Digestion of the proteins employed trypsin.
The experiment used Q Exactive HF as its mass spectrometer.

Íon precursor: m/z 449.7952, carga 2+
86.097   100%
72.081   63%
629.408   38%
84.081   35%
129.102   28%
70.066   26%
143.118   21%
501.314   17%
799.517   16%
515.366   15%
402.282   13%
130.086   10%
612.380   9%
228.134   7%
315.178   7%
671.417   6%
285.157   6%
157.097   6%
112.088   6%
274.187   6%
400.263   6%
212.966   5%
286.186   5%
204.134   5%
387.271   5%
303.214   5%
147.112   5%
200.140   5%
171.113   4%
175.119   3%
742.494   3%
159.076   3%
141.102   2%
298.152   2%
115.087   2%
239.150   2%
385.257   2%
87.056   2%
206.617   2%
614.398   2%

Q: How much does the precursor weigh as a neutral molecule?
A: The expression (m/z − 1.00728) × 2 evaluates to 897.576 Da.

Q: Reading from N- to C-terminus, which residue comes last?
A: K, lysine.

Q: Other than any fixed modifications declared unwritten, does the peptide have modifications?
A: No, nothing to report.

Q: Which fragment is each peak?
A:
mz,ion
86.097,immonium L/I
72.081,immonium V
629.408,y5
84.081,immonium K-NH3
129.102,a2
143.118,int. GI-CO
799.517,y7
515.366,y4
402.282,y3
130.086,y1-NH3
612.380,y5-NH3
228.134,int. IN
285.157,int. GIN
157.097,b2
112.088,immonium R-NH3
400.263,y7²⁺
286.186,y2-NH3
303.214,y2
147.112,y1
200.140,int. IN-CO
171.113,int. GI
742.494,y6
385.257,y3-NH3
87.056,immonium N

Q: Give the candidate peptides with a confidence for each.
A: VGINIVRK
Chance of being right: 0.99

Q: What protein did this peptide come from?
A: Chaperonin GroEL (groEL, A0A1I7MYD5, Hyphomicrobium facile), residues 437 to 444; the same sequence is also encoded elsewhere (other genes: 1).

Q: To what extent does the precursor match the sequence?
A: m/z calculated: 449.7953. Resulting error: -0.2 ppm.

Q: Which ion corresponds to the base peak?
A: m/z 86.097 is due to immonium L/I, that is, the immonium ion of leucine or isoleucine.